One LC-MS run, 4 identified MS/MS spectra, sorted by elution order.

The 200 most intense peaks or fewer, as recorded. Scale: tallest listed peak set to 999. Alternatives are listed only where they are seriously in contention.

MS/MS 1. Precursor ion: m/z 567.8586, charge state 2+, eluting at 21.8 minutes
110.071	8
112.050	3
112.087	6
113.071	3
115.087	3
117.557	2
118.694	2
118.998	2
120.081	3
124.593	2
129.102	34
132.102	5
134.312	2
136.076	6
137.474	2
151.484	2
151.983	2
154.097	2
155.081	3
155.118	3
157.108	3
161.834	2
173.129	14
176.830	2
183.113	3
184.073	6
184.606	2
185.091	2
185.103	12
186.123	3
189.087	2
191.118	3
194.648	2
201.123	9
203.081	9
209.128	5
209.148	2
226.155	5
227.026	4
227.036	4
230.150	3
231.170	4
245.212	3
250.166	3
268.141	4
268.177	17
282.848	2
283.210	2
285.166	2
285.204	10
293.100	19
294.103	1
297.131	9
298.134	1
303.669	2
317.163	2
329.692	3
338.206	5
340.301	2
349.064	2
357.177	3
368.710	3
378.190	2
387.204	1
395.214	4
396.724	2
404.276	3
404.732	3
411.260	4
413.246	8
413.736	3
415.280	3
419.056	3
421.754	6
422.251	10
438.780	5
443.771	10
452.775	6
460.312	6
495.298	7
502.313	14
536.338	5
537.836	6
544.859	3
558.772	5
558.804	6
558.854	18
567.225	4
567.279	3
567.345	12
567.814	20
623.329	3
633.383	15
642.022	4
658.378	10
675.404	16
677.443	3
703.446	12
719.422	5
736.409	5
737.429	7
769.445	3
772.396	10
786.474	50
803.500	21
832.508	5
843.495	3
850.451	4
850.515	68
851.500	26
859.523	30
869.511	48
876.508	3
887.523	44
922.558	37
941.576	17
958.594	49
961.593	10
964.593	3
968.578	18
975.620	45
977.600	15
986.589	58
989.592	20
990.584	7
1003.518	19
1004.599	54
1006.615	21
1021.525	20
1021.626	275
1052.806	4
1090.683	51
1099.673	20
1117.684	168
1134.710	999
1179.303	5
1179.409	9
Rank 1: KRFSRKTVL 99%
From protein: Serine/threonine-protein kinase VRK1 (VRK1, Q99986); Location: 147-155
Fragment assignments: 112.087 is imm. R-NH3, 120.081 is imm. F, 132.102 is y1, 231.170 is y2, 268.177 is b2-NH3, 285.204 is b2, 329.692 is b5-NH3++, 338.206 is b5++, 404.276 is a3, 443.771 is b7-H2O++, 452.775 is b7++, 460.312 is y4, 495.298 is y8-NH3++, 502.313 is b8++, 558.854 is precursor-H2O++, 658.378 is b5-NH3, 675.404 is b5, 703.446 is y6, 786.474 is b6-NH3, 803.500 is b6, 832.508 is y7-H2O, 850.515 is y7, 887.523 is b7-NH3, 986.589 is b8-NH3, 989.592 is y8-NH3, 1006.615 is y8, 1134.710 is precursor

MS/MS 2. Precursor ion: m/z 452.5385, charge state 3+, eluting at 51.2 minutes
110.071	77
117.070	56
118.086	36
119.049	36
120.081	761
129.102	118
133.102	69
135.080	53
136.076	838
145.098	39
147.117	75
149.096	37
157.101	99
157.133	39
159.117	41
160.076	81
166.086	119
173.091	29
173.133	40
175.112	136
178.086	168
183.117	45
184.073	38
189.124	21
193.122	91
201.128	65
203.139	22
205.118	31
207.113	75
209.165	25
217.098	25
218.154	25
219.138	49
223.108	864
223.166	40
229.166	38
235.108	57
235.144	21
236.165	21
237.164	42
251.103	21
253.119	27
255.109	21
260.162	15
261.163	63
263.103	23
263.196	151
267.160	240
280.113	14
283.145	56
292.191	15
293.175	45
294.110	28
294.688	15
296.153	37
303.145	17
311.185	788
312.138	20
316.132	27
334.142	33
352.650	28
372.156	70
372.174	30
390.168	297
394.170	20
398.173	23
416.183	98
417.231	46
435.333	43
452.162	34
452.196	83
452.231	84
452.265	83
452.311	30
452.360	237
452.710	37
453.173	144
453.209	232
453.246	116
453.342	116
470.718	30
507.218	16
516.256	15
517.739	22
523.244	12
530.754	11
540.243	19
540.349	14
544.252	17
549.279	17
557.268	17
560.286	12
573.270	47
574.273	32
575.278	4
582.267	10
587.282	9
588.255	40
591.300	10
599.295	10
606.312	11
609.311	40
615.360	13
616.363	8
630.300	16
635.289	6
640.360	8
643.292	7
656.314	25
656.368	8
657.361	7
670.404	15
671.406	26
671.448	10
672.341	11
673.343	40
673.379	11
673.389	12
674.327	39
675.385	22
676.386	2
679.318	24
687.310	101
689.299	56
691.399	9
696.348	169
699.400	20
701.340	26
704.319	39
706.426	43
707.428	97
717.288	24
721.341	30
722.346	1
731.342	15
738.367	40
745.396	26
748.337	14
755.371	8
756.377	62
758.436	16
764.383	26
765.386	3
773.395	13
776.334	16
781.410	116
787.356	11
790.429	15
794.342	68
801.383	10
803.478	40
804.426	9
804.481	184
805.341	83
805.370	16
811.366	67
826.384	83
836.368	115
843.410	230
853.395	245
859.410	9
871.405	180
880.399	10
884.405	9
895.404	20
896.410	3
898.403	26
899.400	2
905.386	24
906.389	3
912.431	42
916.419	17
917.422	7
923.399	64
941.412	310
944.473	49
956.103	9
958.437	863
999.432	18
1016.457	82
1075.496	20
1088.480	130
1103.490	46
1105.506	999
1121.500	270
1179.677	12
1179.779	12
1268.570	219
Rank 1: SYFDRYRDSF 99%
From protein: Nuclear receptor coactivator 5 (NCOA5, Q9HCD5); Location: 143-152
Fragment assignments: 120.081 is imm. F, 136.076 is imm. Y, 166.086 is y1, 223.108 is a2, 235.108 is y2-H2O, 251.103 is b2, 253.119 is y2, 263.103 is int FD, 398.173 is b3, 470.718 is y7-H2O++, 507.218 is y4-NH3, 544.252 is y8-H2O++, 582.267 is int YFDR, 591.300 is int DRYR, 687.310 is y5, 826.384 is y6-NH3, 843.410 is y6, 941.412 is y7-NH3, 958.437 is y7, 1075.496 is a8, 1088.480 is y8-NH3, 1103.490 is b8, 1105.506 is y8, 1268.570 is y9

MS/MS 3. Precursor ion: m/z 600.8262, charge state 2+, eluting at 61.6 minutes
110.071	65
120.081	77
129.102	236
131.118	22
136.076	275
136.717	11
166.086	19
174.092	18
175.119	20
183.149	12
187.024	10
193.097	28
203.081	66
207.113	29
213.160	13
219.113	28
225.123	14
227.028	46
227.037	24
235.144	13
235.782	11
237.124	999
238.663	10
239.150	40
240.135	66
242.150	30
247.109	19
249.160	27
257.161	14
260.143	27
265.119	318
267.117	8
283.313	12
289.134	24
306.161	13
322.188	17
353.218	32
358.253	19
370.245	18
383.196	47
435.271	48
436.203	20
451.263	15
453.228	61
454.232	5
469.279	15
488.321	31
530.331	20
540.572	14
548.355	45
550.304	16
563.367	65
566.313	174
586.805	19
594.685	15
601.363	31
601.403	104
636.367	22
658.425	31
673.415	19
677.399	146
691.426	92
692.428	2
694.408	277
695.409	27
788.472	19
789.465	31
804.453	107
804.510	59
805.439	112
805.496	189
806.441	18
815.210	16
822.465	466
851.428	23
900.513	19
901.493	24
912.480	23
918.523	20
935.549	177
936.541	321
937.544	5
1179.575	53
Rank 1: TYMKEILRF 99%
From protein: Sialin (SLC17A5, Q9NRA2); Location: 314-322
Fragment assignments: 120.081 is imm. F, 136.076 is imm. Y, 166.086 is y1, 237.124 is a2, 247.109 is b2-H2O, 260.143 is int MK, 265.119 is b2, 322.188 is y2, 435.271 is y3, 548.355 is y4, 550.304 is y8++, 677.399 is y5, 788.472 is y6-NH3, 805.496 is y6, 918.523 is y7-H2O, 936.541 is y7, 937.544 is y7 iso1
Likely also present: TYIQKIFRM (2+), giving 306.161 is y2, 453.228 is y3, 566.313 is y4, 694.408 is y5, 822.465 is y6, 935.549 is y7

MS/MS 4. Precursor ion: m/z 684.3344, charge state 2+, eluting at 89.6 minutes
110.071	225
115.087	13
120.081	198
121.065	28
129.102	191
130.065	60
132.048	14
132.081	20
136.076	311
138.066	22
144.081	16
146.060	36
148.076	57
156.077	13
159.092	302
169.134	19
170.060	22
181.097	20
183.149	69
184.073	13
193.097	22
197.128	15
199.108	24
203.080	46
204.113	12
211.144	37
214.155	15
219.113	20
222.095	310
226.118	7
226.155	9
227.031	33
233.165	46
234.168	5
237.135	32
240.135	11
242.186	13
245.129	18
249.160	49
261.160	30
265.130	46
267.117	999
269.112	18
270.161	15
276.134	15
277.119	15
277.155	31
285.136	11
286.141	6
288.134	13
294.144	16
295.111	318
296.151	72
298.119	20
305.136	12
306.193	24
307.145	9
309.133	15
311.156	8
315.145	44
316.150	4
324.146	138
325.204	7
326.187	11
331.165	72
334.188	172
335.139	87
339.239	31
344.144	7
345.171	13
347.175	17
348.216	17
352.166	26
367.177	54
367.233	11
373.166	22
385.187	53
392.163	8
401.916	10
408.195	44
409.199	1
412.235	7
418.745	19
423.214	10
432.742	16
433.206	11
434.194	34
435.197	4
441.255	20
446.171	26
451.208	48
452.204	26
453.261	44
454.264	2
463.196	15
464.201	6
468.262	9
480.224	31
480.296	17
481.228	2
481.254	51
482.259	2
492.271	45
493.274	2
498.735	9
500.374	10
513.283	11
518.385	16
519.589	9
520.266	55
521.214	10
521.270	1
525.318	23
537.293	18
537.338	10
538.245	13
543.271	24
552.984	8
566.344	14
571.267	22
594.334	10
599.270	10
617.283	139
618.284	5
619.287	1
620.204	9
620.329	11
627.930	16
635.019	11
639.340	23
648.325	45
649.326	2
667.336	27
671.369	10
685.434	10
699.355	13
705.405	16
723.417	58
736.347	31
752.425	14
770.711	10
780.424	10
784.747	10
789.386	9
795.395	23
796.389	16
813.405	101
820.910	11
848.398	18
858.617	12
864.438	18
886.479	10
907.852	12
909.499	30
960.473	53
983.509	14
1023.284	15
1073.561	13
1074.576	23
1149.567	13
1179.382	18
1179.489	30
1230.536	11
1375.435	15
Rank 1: MYIFPVHWQF 99%
From protein: SPARC (SPARC, P09486); Location: 226-235
Fragment assignments: 110.071 is imm. H, 120.081 is imm. F, 136.076 is imm. Y, 148.076 is y1-H2O, 159.092 is imm. W, 169.134 is int PV-CO, 197.128 is int PV, 233.165 is int IF-CO, 234.168 is int IF-CO iso1, 237.135 is int VH, 245.129 is int FP, 249.160 is int YI-CO, 261.160 is int IF, 267.117 is a2, 276.134 is y2-H2O, 277.119 is y2-NH3, 277.155 is int YI, 294.144 is y2, 295.111 is b2, 296.151 is int HW-CO, 315.145 is int WQ, 316.150 is int WQ iso1, 324.146 is int HW, 334.188 is int PVH, 408.195 is b3, 409.199 is b3 iso1, 423.214 is int VHW, 452.204 is int HWQ, 463.196 is y3-NH3, 464.201 is y3-NH3 iso1, 480.224 is y3, 481.228 is y3 iso1, 481.254 is int FPVH, 482.259 is int FPVH iso1, 520.266 is int PVHW, 521.270 is int PVHW iso1, 599.270 is y4-H2O, 617.283 is y4, 618.284 is y4 iso1, 619.287 is y4 iso2, 648.325 is int PVHWQ, 649.326 is int PVHWQ iso1, 813.405 is y6, 960.473 is y7, 1073.561 is y8

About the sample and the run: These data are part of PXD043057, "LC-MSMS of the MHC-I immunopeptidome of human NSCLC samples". Source organism: Homo sapiens. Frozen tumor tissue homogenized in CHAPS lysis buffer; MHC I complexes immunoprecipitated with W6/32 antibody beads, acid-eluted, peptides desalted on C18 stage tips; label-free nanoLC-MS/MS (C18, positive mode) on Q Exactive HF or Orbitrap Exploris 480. Experimental condition: material: lung tumor tissue; clinical group: non-small cell lung carcinoma; extract: MHC class I immunoprecipitation (W6/32), eluted peptides. The peptides went into the measurement without being digested by a protease.